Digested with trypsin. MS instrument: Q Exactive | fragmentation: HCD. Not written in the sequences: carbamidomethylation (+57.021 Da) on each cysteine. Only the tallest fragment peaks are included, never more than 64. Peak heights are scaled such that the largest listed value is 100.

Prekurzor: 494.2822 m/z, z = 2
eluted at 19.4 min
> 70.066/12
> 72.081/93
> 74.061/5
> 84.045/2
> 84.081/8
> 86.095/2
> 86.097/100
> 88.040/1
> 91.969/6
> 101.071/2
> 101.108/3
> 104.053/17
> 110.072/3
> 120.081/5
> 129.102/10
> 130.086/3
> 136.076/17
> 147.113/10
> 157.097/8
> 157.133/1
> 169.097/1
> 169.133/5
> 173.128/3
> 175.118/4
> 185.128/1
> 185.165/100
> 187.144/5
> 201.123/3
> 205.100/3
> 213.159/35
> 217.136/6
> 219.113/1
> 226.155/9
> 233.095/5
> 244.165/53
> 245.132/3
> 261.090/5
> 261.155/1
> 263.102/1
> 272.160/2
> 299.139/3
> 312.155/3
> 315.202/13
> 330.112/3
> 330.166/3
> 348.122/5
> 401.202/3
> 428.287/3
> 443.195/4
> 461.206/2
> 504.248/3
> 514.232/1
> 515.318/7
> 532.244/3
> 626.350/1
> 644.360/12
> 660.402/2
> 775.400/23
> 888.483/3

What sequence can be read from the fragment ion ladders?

Precursor (2+) at m/z 494.2822: neutral mass 986.550 Da.

y ladder (C-terminus first), start = water + proton (19.018):
y1 147.113: +128.095 = K
y2 244.165: +97.052 = P
y3 315.202: +71.037 = A
y4 428.287: +113.085 = L/I
y5 515.318: +87.031 = S
y6 644.360: +129.042 = E
y7 775.400: +131.040 = M
y8 888.483: +113.083 = L/I
Gap from the last y ion to MH+: 99.07 = V

The sequence assigned to this spectrum is VLMESLAPK, and its computed mass is 986.547 Da. These steps cannot tell L from I.

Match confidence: very high
Identified fragments:
| m/z | ion |
|---|---|
| 70.07 | imm(P) |
| 72.08 | imm(V) |
| 84.05 | imm(E-H2O) |
| 84.08 | imm(K-NH3) |
| 86.10 | imm(L/I) |
| 101.11 | imm(K) |
| 104.05 | imm(M) |
| 129.10 | y1-H2O+ |
| 130.09 | y1-NH3+ |
| 147.11 | y1+ |
| 157.13 | internal LA-CO |
| 169.10 | internal AP |
| 173.13 | internal SL-CO |
| 185.13 | internal LA |
| 185.17 | a2+ |
| 201.12 | internal SL |
| 213.16 | b2+ |
| 217.14 | internal LM-CO |
| 226.16 | y2-H2O+ |
| 233.10 | internal ME-CO |
| 244.17 | y2+ |
| 245.13 | internal LM |
| 261.09 | internal ME |
| 272.16 | internal SLA |
| 312.16 | internal ESL-H2O |
| 315.20 | y3+ |
| 330.11 | internal MES-H2O |
| 330.17 | internal ESL |
| 348.12 | internal MES |
| 401.20 | internal ESLA |
| 428.29 | y4+ |
| 461.21 | internal LMES |
| 515.32 | y5+ |
| 626.35 | y6-H2O+ |
| 644.36 | y6+ |
| 775.40 | y7+ |
| 888.48 | y8+ |